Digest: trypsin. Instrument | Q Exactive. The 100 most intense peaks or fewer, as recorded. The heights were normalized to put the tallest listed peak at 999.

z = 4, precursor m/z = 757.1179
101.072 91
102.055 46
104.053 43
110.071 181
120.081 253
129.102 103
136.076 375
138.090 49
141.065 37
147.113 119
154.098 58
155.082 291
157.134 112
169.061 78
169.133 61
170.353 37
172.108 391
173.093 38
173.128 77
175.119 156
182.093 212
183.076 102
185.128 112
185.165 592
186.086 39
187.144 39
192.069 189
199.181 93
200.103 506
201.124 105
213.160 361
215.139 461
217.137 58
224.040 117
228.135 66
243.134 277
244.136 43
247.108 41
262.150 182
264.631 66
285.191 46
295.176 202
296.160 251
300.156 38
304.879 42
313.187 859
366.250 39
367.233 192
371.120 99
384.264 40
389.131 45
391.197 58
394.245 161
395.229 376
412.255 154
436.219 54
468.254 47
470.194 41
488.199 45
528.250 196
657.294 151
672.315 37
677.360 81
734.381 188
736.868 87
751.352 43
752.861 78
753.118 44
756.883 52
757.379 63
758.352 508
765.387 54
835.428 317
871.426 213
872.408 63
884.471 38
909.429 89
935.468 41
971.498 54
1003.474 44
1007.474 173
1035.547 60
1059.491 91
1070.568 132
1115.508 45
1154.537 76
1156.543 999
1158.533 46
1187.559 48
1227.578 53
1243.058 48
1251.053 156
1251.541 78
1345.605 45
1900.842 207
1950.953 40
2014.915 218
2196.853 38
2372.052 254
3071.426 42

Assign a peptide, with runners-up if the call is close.
QALVIEGSDVLANHFGM[+15.9949]APGMLTEHESR (confident, 99%)

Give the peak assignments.
1156.54 -> y10 | 313.19 -> b3 | 185.17 -> int LV-28 | 200.10 -> b2 | 215.14 -> int LT | 172.11 -> a2 | 395.23 -> b4-17 | 213.16 -> int LV | 155.08 -> int PG | 243.13 -> int IE | 2372.05 -> y22 | 120.08 -> imm(F) | 296.16 -> b3-17 | 871.43 -> y7 | 182.09 -> b2-18 | 1900.84 -> y17 | 295.18 -> b3-18 | 528.25 -> y4 | 262.15 -> y2 | 110.07 -> imm(H) | 1007.47 -> y18(2+) | 394.25 -> b4-18 | 175.12 -> y1 | 1251.05 -> y23(2+) | 412.26 -> b4 | 657.29 -> y5 | 157.13 -> int AL-28 | 185.13 -> int AL | 183.08 -> b2-17 | 1059.49 -> y9 | 101.07 -> a1 | 752.86 -> prec-17(4+) | 264.63 -> y4(2+) | 391.20 -> y3 | 436.22 -> y7(2+) | 1227.58 -> y11 | 102.06 -> imm(E) | 285.19 -> a3 | 389.13 -> int EGSD | 753.12 -> prec-17(4+) M+1 | 244.14 -> int IE M+1 | 104.05 -> imm(M) | 935.47 -> b18(2+) | 384.26 -> a4 | 186.09 -> int AN | 187.14 -> int LT-28 | 300.16 -> int IEG

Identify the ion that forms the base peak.
The signal at m/z 1156.543 corresponds to y10, namely the last 10 residues (PGMLTEHESR), charge 1+.